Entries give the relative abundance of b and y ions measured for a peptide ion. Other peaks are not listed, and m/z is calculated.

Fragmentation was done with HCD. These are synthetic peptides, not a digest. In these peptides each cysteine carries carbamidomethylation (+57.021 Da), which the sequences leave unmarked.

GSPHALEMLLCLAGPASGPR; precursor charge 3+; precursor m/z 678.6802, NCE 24
175.119;102 [y1]
272.172;105 [y2]
292.661;1208 [y6++]
321.172;340 [y7++]
329.193;438 [y3]
356.690;239 [y8++]
412.192;2008 [b8++]
413.233;459 [y9++]
416.225;333 [y4]
468.734;4348 [b9++]
487.262;135 [y5]
493.248;1110 [y10++]
525.276;2690 [b10++]
549.790;297 [y11++]
584.315;4004 [y6]
605.291;4966 [b11++]
641.337;10000 [y7]
661.833;1687 [b12++]
697.352;1260 [b13++]
712.374;6240 [y8]
725.863;550 [b14++]
823.377;1017 [b8]
825.458;2323 [y9]
936.461;2228 [b9]
985.488;3716 [y10]
1049.545;1875 [b10]
1098.572;252 [y11]
1209.575;607 [b11]
1322.660;162 [b12]
1393.697;115 [b13]
1450.718;282 [b14]

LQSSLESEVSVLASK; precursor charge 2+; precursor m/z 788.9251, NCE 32
147.113;822 [y1]
234.145;2261 [y2]
242.150;10000 [b2]
305.182;2778 [y3]
329.182;2123 [b3]
416.214;902 [b4]
418.266;3806 [y4]
517.334;1360 [y5]
529.298;317 [b5]
604.366;3960 [y6]
658.341;334 [b6]
668.354;290 [y13++]
703.435;2104 [y7]
745.373;300 [b7]
832.477;1575 [y8]
919.509;5957 [y9]
1048.552;5894 [y10]
1161.636;2573 [y11]
1248.668;2296 [y12]
1335.700;9893 [y13]

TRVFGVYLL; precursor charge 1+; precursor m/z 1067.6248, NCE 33
258.156;9907 [b2]
660.383;5640 [b6]
823.446;9502 [b7]
936.530;10000 [b8]

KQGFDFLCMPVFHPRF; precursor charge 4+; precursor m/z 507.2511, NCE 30
166.086;2136 [y1]
278.653;148 [y4++]
288.642;205 [b5++]
352.187;408 [y5++]
362.177;151 [b6++]
397.525;1013 [y9+++]
401.722;262 [y6++]
418.719;186 [b7++]
419.240;2262 [y3]
435.219;506 [y10+++]
450.248;10000 [y7++]
461.251;306 [b4]
498.734;145 [b8++]
515.768;3528 [y8++]
556.299;1831 [y4]
576.278;3633 [b5]
595.784;6284 [y9++]
652.326;1082 [y10++]
703.367;2308 [y5]
723.346;7964 [b6]
802.436;784 [y6]
836.430;1254 [b7]
899.489;6177 [y7]
996.461;224 [b8]
1030.529;209 [y8]